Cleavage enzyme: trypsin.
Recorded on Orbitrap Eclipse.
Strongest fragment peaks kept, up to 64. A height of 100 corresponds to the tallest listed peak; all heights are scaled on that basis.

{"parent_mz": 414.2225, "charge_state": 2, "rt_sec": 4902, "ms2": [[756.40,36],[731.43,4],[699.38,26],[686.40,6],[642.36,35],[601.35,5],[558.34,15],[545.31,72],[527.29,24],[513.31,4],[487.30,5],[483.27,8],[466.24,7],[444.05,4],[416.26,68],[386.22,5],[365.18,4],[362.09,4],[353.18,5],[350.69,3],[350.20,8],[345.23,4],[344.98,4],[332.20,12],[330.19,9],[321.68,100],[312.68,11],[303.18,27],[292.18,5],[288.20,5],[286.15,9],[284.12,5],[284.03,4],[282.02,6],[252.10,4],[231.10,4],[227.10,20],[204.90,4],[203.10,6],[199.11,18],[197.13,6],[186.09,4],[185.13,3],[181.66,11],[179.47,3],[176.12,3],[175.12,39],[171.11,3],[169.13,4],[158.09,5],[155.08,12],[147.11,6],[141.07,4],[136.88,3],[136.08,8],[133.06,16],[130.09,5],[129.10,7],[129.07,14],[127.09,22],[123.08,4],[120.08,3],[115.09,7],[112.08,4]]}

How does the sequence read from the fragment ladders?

The precursor m/z of 414.2225 at charge 2+ translates to a neutral mass of 826.430 Da.

Take water plus a proton (19.018) as the start and read the y series from the C-terminus:
y1 175.12: +156.10 = R
y2 303.18: +128.06 = Q
y3 416.26: +113.08 = L/I
y4 545.31: +129.05 = E
y5 642.36: +97.05 = P
y6 699.38: +57.02 = G
y7 756.40: +57.02 = G
MH+ minus the last y ion: 71.04 = A

The b series goes from the N-terminus, and its starting value is a proton (1.007):
b ion 129.07: +128.06 = a gap consistent with Q, or A + G
b ion 186.09: +57.02 = G

Assigned peptide AGGPELQR, theoretical mass 826.430 Da. Telling L from I takes more than these masses.

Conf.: firm, 99%
Assignments:
internal-GP-CO	127.09
b2	129.07
internal-GP	155.08
a3	158.09
y1	175.12
b3	186.09
internal-PE-CO	199.11
internal-PE	227.10
internal-GPE	284.12
y2-NH3	286.15
y2	303.18
y5-H2O²⁺	312.68
y5²⁺	321.68
y6²⁺	350.20
y3	416.26
y4-H2O	527.29
y4	545.31
y5	642.36
y6	699.38
y7	756.40